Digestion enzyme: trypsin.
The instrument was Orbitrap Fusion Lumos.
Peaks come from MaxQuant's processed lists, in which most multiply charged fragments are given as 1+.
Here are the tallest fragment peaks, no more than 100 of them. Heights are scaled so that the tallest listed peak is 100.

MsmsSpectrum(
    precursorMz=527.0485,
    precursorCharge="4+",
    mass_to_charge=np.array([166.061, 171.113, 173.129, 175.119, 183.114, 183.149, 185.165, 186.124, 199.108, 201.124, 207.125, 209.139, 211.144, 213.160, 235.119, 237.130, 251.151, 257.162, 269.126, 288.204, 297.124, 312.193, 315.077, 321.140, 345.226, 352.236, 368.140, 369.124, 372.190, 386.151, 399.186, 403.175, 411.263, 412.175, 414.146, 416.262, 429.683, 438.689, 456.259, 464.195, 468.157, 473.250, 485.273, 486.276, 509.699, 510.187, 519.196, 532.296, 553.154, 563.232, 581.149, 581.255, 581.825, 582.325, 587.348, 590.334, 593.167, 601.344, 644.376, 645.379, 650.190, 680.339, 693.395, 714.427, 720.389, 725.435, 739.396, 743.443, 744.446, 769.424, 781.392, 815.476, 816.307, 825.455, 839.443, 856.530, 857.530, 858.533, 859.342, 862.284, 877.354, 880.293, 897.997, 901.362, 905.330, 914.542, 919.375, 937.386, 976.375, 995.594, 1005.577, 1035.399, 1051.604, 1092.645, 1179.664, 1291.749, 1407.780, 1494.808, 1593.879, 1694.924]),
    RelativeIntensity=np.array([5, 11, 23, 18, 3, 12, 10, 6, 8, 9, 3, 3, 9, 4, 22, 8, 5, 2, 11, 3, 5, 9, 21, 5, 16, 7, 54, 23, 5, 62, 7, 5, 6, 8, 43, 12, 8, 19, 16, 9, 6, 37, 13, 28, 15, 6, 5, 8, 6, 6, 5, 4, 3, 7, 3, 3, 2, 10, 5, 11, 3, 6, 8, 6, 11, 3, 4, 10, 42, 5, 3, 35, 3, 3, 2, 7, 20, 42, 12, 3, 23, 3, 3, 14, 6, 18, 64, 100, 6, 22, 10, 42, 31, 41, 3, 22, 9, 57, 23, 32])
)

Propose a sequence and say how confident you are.
TPLVTVSDLQHVTLKPNSR
Certainty: 0.99

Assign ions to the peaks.
175.12 -> y1 | 473.25 -> y4 | 237.13 -> y4²⁺ | 601.34 -> y5 | 714.43 -> y6 | 815.48 -> y7 | 914.54 -> y8 | 1051.60 -> y9 | 1179.66 -> y10 | 590.33 -> y10²⁺ | 1407.78 -> y12 | 1494.81 -> y13 | 1593.88 -> y14 | 1694.92 -> y15 | 199.11 -> b2 | 312.19 -> b3 | 411.26 -> b4 | 581.83 -> y10-NH3²⁺ | 739.40 -> y13-NH3²⁺ | 171.11 -> a2

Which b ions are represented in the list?
b2, b3 and b4.

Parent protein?
Proline-rich protein 11 (Prr11, Q8BHE0, Mus musculus), residues 265 to 283.

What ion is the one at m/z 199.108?
That peak, m/z 199.108, is b2: the first 2 residues (TP), charge 1+.

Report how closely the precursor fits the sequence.
The calculated m/z is 527.0483, so the error is +0.4 ppm.